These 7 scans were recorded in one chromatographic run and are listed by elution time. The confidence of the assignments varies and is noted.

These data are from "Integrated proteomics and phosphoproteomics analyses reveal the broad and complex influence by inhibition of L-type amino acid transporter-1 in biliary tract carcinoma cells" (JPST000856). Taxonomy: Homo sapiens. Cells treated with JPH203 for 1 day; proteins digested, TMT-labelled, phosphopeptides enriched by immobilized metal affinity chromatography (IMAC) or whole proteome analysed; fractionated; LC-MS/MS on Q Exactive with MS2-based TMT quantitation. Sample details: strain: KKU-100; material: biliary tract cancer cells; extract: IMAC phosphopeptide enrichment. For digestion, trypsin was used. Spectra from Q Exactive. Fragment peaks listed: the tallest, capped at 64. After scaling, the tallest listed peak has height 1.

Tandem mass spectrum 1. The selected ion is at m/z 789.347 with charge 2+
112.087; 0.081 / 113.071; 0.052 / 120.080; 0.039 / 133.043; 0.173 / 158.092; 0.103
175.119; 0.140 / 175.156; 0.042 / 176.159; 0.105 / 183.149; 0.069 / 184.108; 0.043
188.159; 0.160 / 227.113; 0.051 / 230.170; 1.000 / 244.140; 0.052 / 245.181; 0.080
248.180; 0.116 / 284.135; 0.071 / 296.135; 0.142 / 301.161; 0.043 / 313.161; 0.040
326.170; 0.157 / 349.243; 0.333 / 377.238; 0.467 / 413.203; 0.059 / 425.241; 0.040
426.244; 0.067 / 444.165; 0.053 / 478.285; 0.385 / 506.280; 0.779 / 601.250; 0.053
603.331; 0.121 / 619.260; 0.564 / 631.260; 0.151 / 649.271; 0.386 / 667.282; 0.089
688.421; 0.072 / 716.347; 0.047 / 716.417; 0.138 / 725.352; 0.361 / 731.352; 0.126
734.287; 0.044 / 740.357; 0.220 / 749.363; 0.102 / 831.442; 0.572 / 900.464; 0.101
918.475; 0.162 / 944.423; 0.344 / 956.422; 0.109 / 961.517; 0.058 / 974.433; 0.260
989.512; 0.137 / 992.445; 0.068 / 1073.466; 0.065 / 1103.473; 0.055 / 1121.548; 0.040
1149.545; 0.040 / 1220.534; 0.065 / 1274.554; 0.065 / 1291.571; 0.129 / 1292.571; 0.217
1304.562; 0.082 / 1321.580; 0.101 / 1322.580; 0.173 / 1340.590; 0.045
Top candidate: [TMT6plex]-FEPLDSAC[Carbamidomethyl]SS[Phospho]R
Confidence: probable
Runners-up: [TMT6plex]-FEPLDSAC[Carbamidomethyl]S[Phospho]SR (outside chance)
Positional isomers that this scan does not fully resolve.
Taxon: Homo sapiens
Measured neutral mass: 1576.679 Da
Peaks accounted for for the leading candidate:
112.087; 0.081 R-NH3 immonium / 113.071; 0.052 n/a / 120.080; 0.039 F immonium / 133.043; 0.173 C(cam) immonium / 158.092; 0.103 y1-NH3
175.119; 0.140 y1 / 175.156; 0.042 n/a / 176.159; 0.105 n/a / 183.149; 0.069 n/a / 184.108; 0.043 n/a
188.159; 0.160 n/a / 227.113; 0.051 n/a / 230.170; 1.000 cleaved tag / 244.140; 0.052 y2-H3PO4 / 245.181; 0.080 n/a
248.180; 0.116 n/a / 284.135; 0.071 n/a / 296.135; 0.142 n/a / 301.161; 0.043 n/a / 313.161; 0.040 n/a
326.170; 0.157 int. PLD / 349.243; 0.333 a1 / 377.238; 0.467 b1 / 413.203; 0.059 int. PLDS / 425.241; 0.040 n/a
426.244; 0.067 n/a / 444.165; 0.053 n/a / 478.285; 0.385 a2 / 506.280; 0.779 b2 / 601.250; 0.053 n/a
603.331; 0.121 b3 / 619.260; 0.564 n/a / 631.260; 0.151 n/a / 649.271; 0.386 y6-H3PO4 / 667.282; 0.089 n/a
688.421; 0.072 a4 / 716.347; 0.047 n/a / 716.417; 0.138 b4 / 725.352; 0.361 n/a / 731.352; 0.126 n/a
734.287; 0.044 n/a / 740.357; 0.220 precursor-H3PO4^2+ / 749.363; 0.102 n/a / 831.442; 0.572 b5 / 900.464; 0.101 b6-H2O
918.475; 0.162 b6 / 944.423; 0.344 n/a / 956.422; 0.109 n/a / 961.517; 0.058 a7 / 974.433; 0.260 y9-H3PO4
989.512; 0.137 b7 / 992.445; 0.068 n/a / 1073.466; 0.065 n/a / 1103.473; 0.055 y10-H3PO4 / 1121.548; 0.040 a8
1149.545; 0.040 b8 / 1220.534; 0.065 n/a / 1274.554; 0.065 n/a / 1291.571; 0.129 n/a / 1292.571; 0.217 n/a
1304.562; 0.082 n/a / 1321.580; 0.101 n/a / 1322.580; 0.173 n/a / 1340.590; 0.045 n/a

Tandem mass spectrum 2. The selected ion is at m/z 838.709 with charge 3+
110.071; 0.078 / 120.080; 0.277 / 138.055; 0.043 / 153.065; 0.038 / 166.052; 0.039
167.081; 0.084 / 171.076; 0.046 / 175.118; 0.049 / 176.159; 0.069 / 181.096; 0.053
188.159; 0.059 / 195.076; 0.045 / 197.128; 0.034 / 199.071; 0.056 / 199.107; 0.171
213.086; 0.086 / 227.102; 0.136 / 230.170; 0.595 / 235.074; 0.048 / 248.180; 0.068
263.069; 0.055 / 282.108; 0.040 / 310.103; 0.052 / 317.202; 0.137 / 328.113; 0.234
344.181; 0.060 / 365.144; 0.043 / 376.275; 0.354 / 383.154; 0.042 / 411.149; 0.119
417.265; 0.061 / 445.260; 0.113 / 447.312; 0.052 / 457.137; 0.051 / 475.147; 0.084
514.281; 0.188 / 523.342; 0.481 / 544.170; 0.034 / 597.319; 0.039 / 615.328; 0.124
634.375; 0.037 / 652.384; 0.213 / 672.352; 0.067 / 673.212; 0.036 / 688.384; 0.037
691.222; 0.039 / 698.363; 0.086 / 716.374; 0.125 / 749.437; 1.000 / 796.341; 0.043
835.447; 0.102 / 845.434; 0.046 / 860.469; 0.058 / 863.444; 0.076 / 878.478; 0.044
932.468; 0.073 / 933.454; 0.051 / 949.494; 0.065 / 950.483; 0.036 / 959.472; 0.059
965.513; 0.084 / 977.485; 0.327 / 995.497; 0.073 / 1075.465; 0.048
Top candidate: [TMT6plex]-SQS[Phospho]TTFNPDDM[Oxidation]SEPEFK[TMT6plex]
Confidence: favoured
Runners-up: [TMT6plex]-SQST[Phospho]TFNPDDM[Oxidation]SEPEFK[TMT6plex] (outside chance); [TMT6plex]-SQSTT[Phospho]FNPDDM[Oxidation]SEPEFK[TMT6plex] (outside chance)
Positional isomers that this scan does not fully resolve.
Taxon: Homo sapiens
Measured neutral mass: 2513.105 Da
Peaks accounted for for the leading candidate:
110.071; 0.078 n/a / 120.080; 0.277 F immonium / 138.055; 0.043 n/a / 153.065; 0.038 n/a / 166.052; 0.039 n/a
167.081; 0.084 n/a / 171.076; 0.046 n/a / 175.118; 0.049 n/a / 176.159; 0.069 n/a / 181.096; 0.053 n/a
188.159; 0.059 n/a / 195.076; 0.045 n/a / 197.128; 0.034 n/a / 199.071; 0.056 n/a / 199.107; 0.171 int. EP-CO
213.086; 0.086 int. PD / 227.102; 0.136 int. EP / 230.170; 0.595 cleaved tag / 235.074; 0.048 int. M[Oxidation]S / 248.180; 0.068 n/a
263.069; 0.055 int. DM[Oxidation] / 282.108; 0.040 n/a / 310.103; 0.052 n/a / 317.202; 0.137 b1 / 328.113; 0.234 int. PDD
344.181; 0.060 n/a / 365.144; 0.043 n/a / 376.275; 0.354 y1 / 383.154; 0.042 n/a / 411.149; 0.119 n/a
417.265; 0.061 a2 / 445.260; 0.113 b2 / 447.312; 0.052 n/a / 457.137; 0.051 n/a / 475.147; 0.084 int. PDDM[Oxidation]
514.281; 0.188 b3-H3PO4 / 523.342; 0.481 y2 / 544.170; 0.034 n/a / 597.319; 0.039 n/a / 615.328; 0.124 b4-H3PO4
634.375; 0.037 y3-H2O / 652.384; 0.213 y3 / 672.352; 0.067 n/a / 673.212; 0.036 n/a / 688.384; 0.037 n/a
691.222; 0.039 int. PDDM[Oxidation]SE / 698.363; 0.086 n/a / 716.374; 0.125 b5-H3PO4 / 749.437; 1.000 y4 / 796.341; 0.043 b5-H2O
835.447; 0.102 n/a / 845.434; 0.046 n/a / 860.469; 0.058 y5-H2O / 863.444; 0.076 b6-H3PO4 / 878.478; 0.044 y5
932.468; 0.073 n/a / 933.454; 0.051 n/a / 949.494; 0.065 n/a / 950.483; 0.036 n/a / 959.472; 0.059 n/a
965.513; 0.084 y6 / 977.485; 0.327 b7-H3PO4 / 995.497; 0.073 n/a / 1075.465; 0.048 b7

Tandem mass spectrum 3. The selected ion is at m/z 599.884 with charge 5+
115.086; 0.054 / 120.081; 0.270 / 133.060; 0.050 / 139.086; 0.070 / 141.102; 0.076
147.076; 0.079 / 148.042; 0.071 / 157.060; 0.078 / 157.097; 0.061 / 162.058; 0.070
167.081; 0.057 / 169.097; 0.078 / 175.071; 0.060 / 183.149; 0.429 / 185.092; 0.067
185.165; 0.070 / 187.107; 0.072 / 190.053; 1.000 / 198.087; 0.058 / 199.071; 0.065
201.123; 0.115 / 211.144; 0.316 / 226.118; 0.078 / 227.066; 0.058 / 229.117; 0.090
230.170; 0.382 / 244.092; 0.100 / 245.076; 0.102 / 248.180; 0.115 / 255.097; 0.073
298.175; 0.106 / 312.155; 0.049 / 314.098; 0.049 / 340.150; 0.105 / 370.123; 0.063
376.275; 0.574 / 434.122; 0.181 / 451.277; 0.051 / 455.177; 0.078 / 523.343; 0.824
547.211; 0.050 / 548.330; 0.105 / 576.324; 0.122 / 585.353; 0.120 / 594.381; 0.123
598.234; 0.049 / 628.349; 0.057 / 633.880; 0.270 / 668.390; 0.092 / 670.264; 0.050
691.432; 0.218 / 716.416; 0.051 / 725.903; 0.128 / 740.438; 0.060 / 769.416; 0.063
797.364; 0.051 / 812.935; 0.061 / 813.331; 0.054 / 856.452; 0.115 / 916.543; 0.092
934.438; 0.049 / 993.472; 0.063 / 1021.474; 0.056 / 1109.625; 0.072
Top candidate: [Acetyl]-M[Oxidation]EDLDQSPLVSSSDS[Phospho]PPRPQPAFK[TMT6plex]
Confidence: secure
Taxon: Homo sapiens
Measured neutral mass: 2994.384 Da
Peaks accounted for:
115.086; 0.054 n/a / 120.081; 0.270 F immonium / 133.060; 0.050 n/a / 139.086; 0.070 n/a / 141.102; 0.076 int. PA-CO
147.076; 0.079 int. SS-CO / 148.042; 0.071 n/a / 157.060; 0.078 int. SS-H2O / 157.097; 0.061 int. SP-CO / 162.058; 0.070 a1
167.081; 0.057 int. SP-H2O / 169.097; 0.078 int. PA / 175.071; 0.060 int. SS / 183.149; 0.429 int. PL-CO / 185.092; 0.067 int. SP
185.165; 0.070 n/a / 187.107; 0.072 int. VS / 190.053; 1.000 b1 / 198.087; 0.058 n/a / 199.071; 0.065 n/a
201.123; 0.115 int. DL-CO / 211.144; 0.316 int. PL / 226.118; 0.078 int. PQ / 227.066; 0.058 int. ED-H2O / 229.117; 0.090 int. DL
230.170; 0.382 cleaved tag / 244.092; 0.100 int. DQ / 245.076; 0.102 int. ED / 248.180; 0.115 n/a / 255.097; 0.073 b2-CH4SO
298.175; 0.106 int. SPL / 312.155; 0.049 n/a / 314.098; 0.049 n/a / 340.150; 0.105 n/a / 370.123; 0.063 b3-CH4SO
376.275; 0.574 y1 / 434.122; 0.181 b3 / 451.277; 0.051 n/a / 455.177; 0.078 n/a / 523.343; 0.824 y2
547.211; 0.050 b4 / 548.330; 0.105 n/a / 576.324; 0.122 int. PPRPQ / 585.353; 0.120 y8^2+ / 594.381; 0.123 y3
598.234; 0.049 b5-CH4SO / 628.349; 0.057 n/a / 633.880; 0.270 y9^2+ / 668.390; 0.092 y10-H3PO4^2+ / 670.264; 0.050 n/a
691.432; 0.218 y4 / 716.416; 0.051 n/a / 725.903; 0.128 y11-H3PO4^2+ / 740.438; 0.060 n/a / 769.416; 0.063 y12-H3PO4^2+
797.364; 0.051 n/a / 812.935; 0.061 y13-H3PO4^2+ / 813.331; 0.054 n/a / 856.452; 0.115 y14-H3PO4^2+ / 916.543; 0.092 y6
934.438; 0.049 n/a / 993.472; 0.063 n/a / 1021.474; 0.056 n/a / 1109.625; 0.072 n/a

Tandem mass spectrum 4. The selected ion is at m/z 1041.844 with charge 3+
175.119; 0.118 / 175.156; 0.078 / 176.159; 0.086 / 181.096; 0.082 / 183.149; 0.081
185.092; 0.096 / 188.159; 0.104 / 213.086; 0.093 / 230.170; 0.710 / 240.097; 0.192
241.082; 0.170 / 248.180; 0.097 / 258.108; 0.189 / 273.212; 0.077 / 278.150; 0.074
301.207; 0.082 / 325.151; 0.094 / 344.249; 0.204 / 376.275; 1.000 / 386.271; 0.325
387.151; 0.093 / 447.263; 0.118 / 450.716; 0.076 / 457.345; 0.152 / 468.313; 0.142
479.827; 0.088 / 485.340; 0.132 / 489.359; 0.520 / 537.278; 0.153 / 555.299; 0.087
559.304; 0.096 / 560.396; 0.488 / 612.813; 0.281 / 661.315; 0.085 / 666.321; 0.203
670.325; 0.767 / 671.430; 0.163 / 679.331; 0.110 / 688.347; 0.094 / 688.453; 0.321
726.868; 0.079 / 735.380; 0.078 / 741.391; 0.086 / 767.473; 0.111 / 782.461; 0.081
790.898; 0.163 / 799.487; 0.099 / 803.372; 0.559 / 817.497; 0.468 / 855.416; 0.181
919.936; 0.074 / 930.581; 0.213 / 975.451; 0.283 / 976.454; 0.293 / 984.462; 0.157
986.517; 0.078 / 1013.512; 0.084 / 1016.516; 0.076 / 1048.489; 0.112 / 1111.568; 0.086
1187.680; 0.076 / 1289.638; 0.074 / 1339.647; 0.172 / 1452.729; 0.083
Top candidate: [TMT6plex]-RVPGQGS[Phospho]SEDDLQEEEQIEQAIK[TMT6plex]
Confidence: probable
Runners-up: [TMT6plex]-RVPGQGSS[Phospho]EDDLQEEEQIEQAIK[TMT6plex] (outside chance)
Positional isomers that this scan does not fully resolve.
Taxon: Homo sapiens
Measured neutral mass: 3122.510 Da
Peaks accounted for for the leading candidate:
175.119; 0.118 n/a / 175.156; 0.078 n/a / 176.159; 0.086 n/a / 181.096; 0.082 n/a / 183.149; 0.081 n/a
185.092; 0.096 n/a / 188.159; 0.104 n/a / 213.086; 0.093 n/a / 230.170; 0.710 cleaved tag / 240.097; 0.192 int. QE-H2O
241.082; 0.170 n/a / 248.180; 0.097 n/a / 258.108; 0.189 int. QE / 273.212; 0.077 n/a / 278.150; 0.074 n/a
301.207; 0.082 n/a / 325.151; 0.094 n/a / 344.249; 0.204 n/a / 376.275; 1.000 y1 / 386.271; 0.325 b1
387.151; 0.093 int. QEE / 447.263; 0.118 b7-H3PO4^2+ / 450.716; 0.076 n/a / 457.345; 0.152 a2 / 468.313; 0.142 b2-NH3
479.827; 0.088 n/a / 485.340; 0.132 b2 / 489.359; 0.520 y2 / 537.278; 0.153 n/a / 555.299; 0.087 b9-H3PO4^2+
559.304; 0.096 n/a / 560.396; 0.488 y3 / 612.813; 0.281 b10-H3PO4^2+ / 661.315; 0.085 n/a / 666.321; 0.203 n/a
670.325; 0.767 b11-H3PO4^2+ / 671.430; 0.163 y4-NH3 / 679.331; 0.110 n/a / 688.347; 0.094 n/a / 688.453; 0.321 y4
726.868; 0.079 b12-H3PO4^2+ / 735.380; 0.078 n/a / 741.391; 0.086 n/a / 767.473; 0.111 b5 / 782.461; 0.081 n/a
790.898; 0.163 b13-H3PO4^2+ / 799.487; 0.099 y5-H2O / 803.372; 0.559 n/a / 817.497; 0.468 y5 / 855.416; 0.181 b14-H3PO4^2+
919.936; 0.074 b15-H3PO4^2+ / 930.581; 0.213 y6 / 975.451; 0.283 n/a / 976.454; 0.293 n/a / 984.462; 0.157 b16-H3PO4^2+
986.517; 0.078 n/a / 1013.512; 0.084 n/a / 1016.516; 0.076 n/a / 1048.489; 0.112 b17-H3PO4^2+ / 1111.568; 0.086 n/a
1187.680; 0.076 y8 / 1289.638; 0.074 n/a / 1339.647; 0.172 b11-H3PO4 / 1452.729; 0.083 b12-H3PO4

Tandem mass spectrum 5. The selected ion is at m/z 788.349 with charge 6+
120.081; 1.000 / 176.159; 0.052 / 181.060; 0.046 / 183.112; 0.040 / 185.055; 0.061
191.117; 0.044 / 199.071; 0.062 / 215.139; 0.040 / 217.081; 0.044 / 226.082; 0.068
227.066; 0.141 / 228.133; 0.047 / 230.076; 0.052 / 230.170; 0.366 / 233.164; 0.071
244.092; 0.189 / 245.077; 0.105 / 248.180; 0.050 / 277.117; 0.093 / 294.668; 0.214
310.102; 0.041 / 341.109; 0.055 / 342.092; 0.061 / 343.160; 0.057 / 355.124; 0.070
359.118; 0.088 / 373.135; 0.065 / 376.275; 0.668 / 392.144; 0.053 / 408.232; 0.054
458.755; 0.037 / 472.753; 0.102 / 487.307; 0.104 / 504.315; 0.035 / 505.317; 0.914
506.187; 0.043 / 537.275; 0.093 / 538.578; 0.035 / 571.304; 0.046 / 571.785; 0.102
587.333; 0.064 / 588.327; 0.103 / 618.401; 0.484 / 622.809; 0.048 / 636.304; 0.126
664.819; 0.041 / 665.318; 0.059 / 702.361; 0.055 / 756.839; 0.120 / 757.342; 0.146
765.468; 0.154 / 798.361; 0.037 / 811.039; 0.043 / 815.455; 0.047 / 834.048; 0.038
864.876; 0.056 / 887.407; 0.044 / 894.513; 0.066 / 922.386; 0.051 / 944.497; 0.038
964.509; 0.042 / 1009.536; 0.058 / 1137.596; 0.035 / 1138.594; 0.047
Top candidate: [TMT6plex]-RSDVQEES[Phospho]EGSDTDDNK[TMT6plex]DS[Phospho]AAFEDNEVQDEFLEK[TMT6plex]
Confidence: uncertain
Runners-up: [TMT6plex]-RSDVQEES[Phospho]EGSDT[Phospho]DDNK[TMT6plex]DSAAFEDNEVQDEFLEK[TMT6plex] (outside chance); [TMT6plex]-RSDVQEES[Phospho]EGS[Phospho]DTDDNK[TMT6plex]DSAAFEDNEVQDEFLEK[TMT6plex] (outside chance)
Positional isomers that this scan does not fully resolve.
Taxon: Homo sapiens
Measured neutral mass: 4724.050 Da
Peaks accounted for for the leading candidate:
120.081; 1.000 F immonium / 176.159; 0.052 n/a / 181.060; 0.046 n/a / 183.112; 0.040 n/a / 185.055; 0.061 n/a
191.117; 0.044 n/a / 199.071; 0.062 int. DT-H2O / 215.139; 0.040 n/a / 217.081; 0.044 int. DT / 226.082; 0.068 int. NE-H2O
227.066; 0.141 int. ED-H2O / 228.133; 0.047 int. VQ / 230.076; 0.052 int. DN / 230.170; 0.366 cleaved tag / 233.164; 0.071 n/a
244.092; 0.189 int. NE / 245.077; 0.105 int. ED / 248.180; 0.050 n/a / 277.117; 0.093 int. FE / 294.668; 0.214 b3^2+
310.102; 0.041 n/a / 341.109; 0.055 int. EDN-H2O / 342.092; 0.061 n/a / 343.160; 0.057 int. DVQ / 355.124; 0.070 int. QDE-H2O
359.118; 0.088 int. EDN / 373.135; 0.065 int. QDE / 376.275; 0.668 y1 / 392.144; 0.053 int. FED / 408.232; 0.054 b5^2+
458.755; 0.037 n/a / 472.753; 0.102 b6^2+ / 487.307; 0.104 y2-H2O / 504.315; 0.035 n/a / 505.317; 0.914 y2
506.187; 0.043 int. FEDN / 537.275; 0.093 b7^2+ / 538.578; 0.035 n/a / 571.304; 0.046 b3-NH3 / 571.785; 0.102 b8-H3PO4^2+
587.333; 0.064 int. DNK[TMT6plex] / 588.327; 0.103 b3 / 618.401; 0.484 y3 / 622.809; 0.048 n/a / 636.304; 0.126 b9-H3PO4^2+
664.819; 0.041 b10-H3PO4^2+ / 665.318; 0.059 b10-H3PO4^2+ isotope / 702.361; 0.055 int. DDNK[TMT6plex] / 756.839; 0.120 n/a / 757.342; 0.146 n/a
765.468; 0.154 y4 / 798.361; 0.037 n/a / 811.039; 0.043 n/a / 815.455; 0.047 b5 / 834.048; 0.038 n/a
864.876; 0.056 n/a / 887.407; 0.044 n/a / 894.513; 0.066 y5 / 922.386; 0.051 n/a / 944.497; 0.038 b6
964.509; 0.042 n/a / 1009.536; 0.058 y6 / 1137.596; 0.035 y7 / 1138.594; 0.047 y7 isotope

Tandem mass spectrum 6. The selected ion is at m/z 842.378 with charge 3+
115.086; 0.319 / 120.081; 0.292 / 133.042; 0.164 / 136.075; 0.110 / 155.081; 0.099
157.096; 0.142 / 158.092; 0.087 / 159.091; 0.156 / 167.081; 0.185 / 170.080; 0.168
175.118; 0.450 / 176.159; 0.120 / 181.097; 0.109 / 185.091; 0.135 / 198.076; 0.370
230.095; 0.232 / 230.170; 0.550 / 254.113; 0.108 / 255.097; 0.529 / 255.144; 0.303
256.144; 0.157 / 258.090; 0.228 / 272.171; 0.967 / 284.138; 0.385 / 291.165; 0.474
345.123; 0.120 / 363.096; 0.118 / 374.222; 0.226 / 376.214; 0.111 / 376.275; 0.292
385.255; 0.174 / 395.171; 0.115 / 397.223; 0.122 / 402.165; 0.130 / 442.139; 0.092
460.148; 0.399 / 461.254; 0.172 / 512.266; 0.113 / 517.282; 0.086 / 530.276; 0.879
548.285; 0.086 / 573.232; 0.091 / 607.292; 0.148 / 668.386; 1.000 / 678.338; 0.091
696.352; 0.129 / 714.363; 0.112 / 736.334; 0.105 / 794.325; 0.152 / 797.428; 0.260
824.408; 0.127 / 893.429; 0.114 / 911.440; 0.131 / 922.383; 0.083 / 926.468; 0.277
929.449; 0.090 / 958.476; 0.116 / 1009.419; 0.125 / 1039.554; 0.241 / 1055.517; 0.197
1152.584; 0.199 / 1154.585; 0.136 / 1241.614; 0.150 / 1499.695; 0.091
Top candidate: [TMT6plex]-SGSS[Phospho]PSQSPC[Carbamidomethyl]SDLEEPWLPR
Confidence: favoured
Runners-up: [TMT6plex]-SGSSPS[Phospho]QSPC[Carbamidomethyl]SDLEEPWLPR (outside chance)
Positional isomers that this scan does not fully resolve.
Taxon: Homo sapiens
Measured neutral mass: 2524.112 Da
Peaks accounted for for the leading candidate:
115.086; 0.319 n/a / 120.081; 0.292 n/a / 133.042; 0.164 C(cam) immonium / 136.075; 0.110 n/a / 155.081; 0.099 n/a
157.096; 0.142 int. PS-CO / 158.092; 0.087 y1-NH3 / 159.091; 0.156 W immonium / 167.081; 0.185 int. PS-H2O / 170.080; 0.168 n/a
175.118; 0.450 y1 / 176.159; 0.120 n/a / 181.097; 0.109 n/a / 185.091; 0.135 int. PS / 198.076; 0.370 n/a
230.095; 0.232 int. PC[Carbamidomethyl]-CO / 230.170; 0.550 cleaved tag / 254.113; 0.108 n/a / 255.097; 0.529 n/a / 255.144; 0.303 y2-NH3
256.144; 0.157 int. PW-CO / 258.090; 0.228 int. PC[Carbamidomethyl] / 272.171; 0.967 y2 / 284.138; 0.385 int. PW / 291.165; 0.474 n/a
345.123; 0.120 int. SPC[Carbamidomethyl] / 363.096; 0.118 int. C[Carbamidomethyl]SD / 374.222; 0.226 b2 / 376.214; 0.111 n/a / 376.275; 0.292 n/a
385.255; 0.174 y3 / 395.171; 0.115 n/a / 397.223; 0.122 int. PWL / 402.165; 0.130 n/a / 442.139; 0.092 n/a
460.148; 0.399 int. PC[Carbamidomethyl]SD / 461.254; 0.172 b3 / 512.266; 0.113 n/a / 517.282; 0.086 n/a / 530.276; 0.879 b4-H3PO4
548.285; 0.086 n/a / 573.232; 0.091 int. PC[Carbamidomethyl]SDL / 607.292; 0.148 n/a / 668.386; 1.000 y5 / 678.338; 0.091 n/a
696.352; 0.129 n/a / 714.363; 0.112 b6-H3PO4 / 736.334; 0.105 n/a / 794.325; 0.152 b6-H2O / 797.428; 0.260 y6
824.408; 0.127 n/a / 893.429; 0.114 n/a / 911.440; 0.131 n/a / 922.383; 0.083 b7-H2O / 926.468; 0.277 y7
929.449; 0.090 b8-H3PO4 / 958.476; 0.116 n/a / 1009.419; 0.125 b8-H2O / 1039.554; 0.241 y8 / 1055.517; 0.197 n/a
1152.584; 0.199 n/a / 1154.585; 0.136 y9 / 1241.614; 0.150 y10 / 1499.695; 0.091 n/a

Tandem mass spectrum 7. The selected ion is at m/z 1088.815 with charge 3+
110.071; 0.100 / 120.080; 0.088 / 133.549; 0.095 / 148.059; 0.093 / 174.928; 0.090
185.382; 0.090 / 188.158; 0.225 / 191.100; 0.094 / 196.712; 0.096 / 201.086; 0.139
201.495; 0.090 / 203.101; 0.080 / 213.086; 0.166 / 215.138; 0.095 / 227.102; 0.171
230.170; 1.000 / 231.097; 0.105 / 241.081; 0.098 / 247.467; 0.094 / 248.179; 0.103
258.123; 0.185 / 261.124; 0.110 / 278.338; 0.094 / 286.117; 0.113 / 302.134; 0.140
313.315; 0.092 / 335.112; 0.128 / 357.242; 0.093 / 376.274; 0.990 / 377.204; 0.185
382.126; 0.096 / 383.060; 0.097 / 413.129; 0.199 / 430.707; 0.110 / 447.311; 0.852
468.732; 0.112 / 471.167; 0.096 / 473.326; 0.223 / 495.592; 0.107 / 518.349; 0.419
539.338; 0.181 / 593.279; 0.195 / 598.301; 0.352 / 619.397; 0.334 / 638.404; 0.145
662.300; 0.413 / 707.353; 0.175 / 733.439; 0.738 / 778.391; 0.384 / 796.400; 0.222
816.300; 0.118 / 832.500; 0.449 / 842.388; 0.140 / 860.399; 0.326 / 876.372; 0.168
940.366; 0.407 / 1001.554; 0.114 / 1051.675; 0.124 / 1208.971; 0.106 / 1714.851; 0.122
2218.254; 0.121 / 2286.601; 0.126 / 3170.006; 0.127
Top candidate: [TMT6plex]-M[Oxidation]SES[Phospho]PTPC[Carbamidomethyl]S[Phospho]GSSFEETEALVNTAAK[TMT6plex]
Confidence: outside chance
Runners-up: [TMT6plex]-M[Oxidation]SES[Phospho]PTPC[Carbamidomethyl]SGS[Phospho]SFEETEALVNTAAK[TMT6plex] (outside chance); [TMT6plex]-M[Oxidation]SES[Phospho]PTPC[Carbamidomethyl]SGSS[Phospho]FEETEALVNTAAK[TMT6plex] (outside chance); [TMT6plex]-M[Oxidation]SES[Phospho]PTPC[Carbamidomethyl]SGSSFEET[Phospho]EALVNTAAK[TMT6plex] (outside chance)
Positional isomers that this scan does not fully resolve.
Taxon: Homo sapiens
Measured neutral mass: 3263.423 Da
Peaks accounted for for the leading candidate:
110.071; 0.100 n/a / 120.080; 0.088 F immonium / 133.549; 0.095 n/a / 148.059; 0.093 n/a / 174.928; 0.090 n/a
185.382; 0.090 n/a / 188.158; 0.225 n/a / 191.100; 0.094 n/a / 196.712; 0.096 n/a / 201.086; 0.139 int. EA
201.495; 0.090 n/a / 203.101; 0.080 int. ET-CO / 213.086; 0.166 int. ET-H2O / 215.138; 0.095 n/a / 227.102; 0.171 n/a
230.170; 1.000 cleaved tag / 231.097; 0.105 int. ET / 241.081; 0.098 n/a / 247.467; 0.094 n/a / 248.179; 0.103 n/a
258.123; 0.185 n/a / 261.124; 0.110 n/a / 278.338; 0.094 n/a / 286.117; 0.113 n/a / 302.134; 0.140 int. TEA
313.315; 0.092 n/a / 335.112; 0.128 n/a / 357.242; 0.093 n/a / 376.274; 0.990 y1 / 377.204; 0.185 b1
382.126; 0.096 n/a / 383.060; 0.097 n/a / 413.129; 0.199 n/a / 430.707; 0.110 n/a / 447.311; 0.852 y2
468.732; 0.112 n/a / 471.167; 0.096 n/a / 473.326; 0.223 n/a / 495.592; 0.107 n/a / 518.349; 0.419 y3
539.338; 0.181 n/a / 593.279; 0.195 b3 / 598.301; 0.352 n/a / 619.397; 0.334 y4 / 638.404; 0.145 n/a
662.300; 0.413 b4-H3PO4 / 707.353; 0.175 n/a / 733.439; 0.738 y5 / 778.391; 0.384 n/a / 796.400; 0.222 n/a
816.300; 0.118 n/a / 832.500; 0.449 y6 / 842.388; 0.140 n/a / 860.399; 0.326 b6-H3PO4 / 876.372; 0.168 n/a
940.366; 0.407 b6-H2O / 1001.554; 0.114 n/a / 1051.675; 0.124 n/a / 1208.971; 0.106 n/a / 1714.851; 0.122 n/a
2218.254; 0.121 n/a / 2286.601; 0.126 n/a / 3170.006; 0.127 n/a